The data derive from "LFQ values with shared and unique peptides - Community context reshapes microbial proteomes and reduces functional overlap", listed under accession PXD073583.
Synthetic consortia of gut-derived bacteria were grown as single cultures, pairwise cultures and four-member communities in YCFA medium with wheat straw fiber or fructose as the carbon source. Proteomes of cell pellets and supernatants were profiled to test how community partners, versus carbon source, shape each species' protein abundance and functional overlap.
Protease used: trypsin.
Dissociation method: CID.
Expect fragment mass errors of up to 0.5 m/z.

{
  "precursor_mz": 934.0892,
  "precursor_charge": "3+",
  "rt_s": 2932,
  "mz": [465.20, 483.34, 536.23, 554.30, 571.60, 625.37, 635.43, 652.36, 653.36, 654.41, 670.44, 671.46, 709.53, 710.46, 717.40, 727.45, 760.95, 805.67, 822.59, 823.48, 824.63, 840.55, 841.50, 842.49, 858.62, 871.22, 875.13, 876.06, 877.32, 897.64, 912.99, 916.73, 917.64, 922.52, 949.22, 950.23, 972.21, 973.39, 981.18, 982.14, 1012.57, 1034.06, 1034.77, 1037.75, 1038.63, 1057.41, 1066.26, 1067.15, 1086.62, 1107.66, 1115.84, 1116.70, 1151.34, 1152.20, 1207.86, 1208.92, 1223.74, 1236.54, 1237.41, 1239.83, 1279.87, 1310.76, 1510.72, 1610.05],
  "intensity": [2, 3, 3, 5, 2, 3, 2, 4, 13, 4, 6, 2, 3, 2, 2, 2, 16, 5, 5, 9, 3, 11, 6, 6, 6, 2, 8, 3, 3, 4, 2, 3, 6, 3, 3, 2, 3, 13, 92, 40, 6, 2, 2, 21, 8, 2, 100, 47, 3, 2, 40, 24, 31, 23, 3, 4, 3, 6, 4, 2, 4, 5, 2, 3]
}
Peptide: GNASGLAVGLPDGQM(+15.99)GNSEVGHMNMGAGR
Probability correct: 40%
Other possibilities: GNASGLAVGLPDGQMGNSEVGHM(+15.99)NMGAGR, 25%; GNASGLAVGLPDGQMGNSEVGHMNM(+15.99)GAGR, 25%
Same sequence; the site is what is uncertain.
Source protein: 2,3-bisphosphoglycerate-independent phosphoglycerate mutase (gpmI, A0A1M5QFC0)
Protein positions: 46-74
Organism: Butyrivibrio fibrisolvens
What each peak is (top candidate): b7-NH3 = 554.30, b8-H2O = 652.36, b8-NH3 = 653.36, b8-NH3 isotope = 654.41, b8 = 670.44, b8 isotope = 671.46, b9 = 727.45, b10-NH3 = 823.48, b10-NH3 isotope = 824.63, b10 = 840.55, b10 isotope = 841.50, y17 2+ = 875.13, y19 2+ = 981.18, y20 2+ = 1037.75, y21 2+ = 1066.26, y22 2+ = 1115.84, y23 2+ = 1151.34, y26 2+ = 1279.87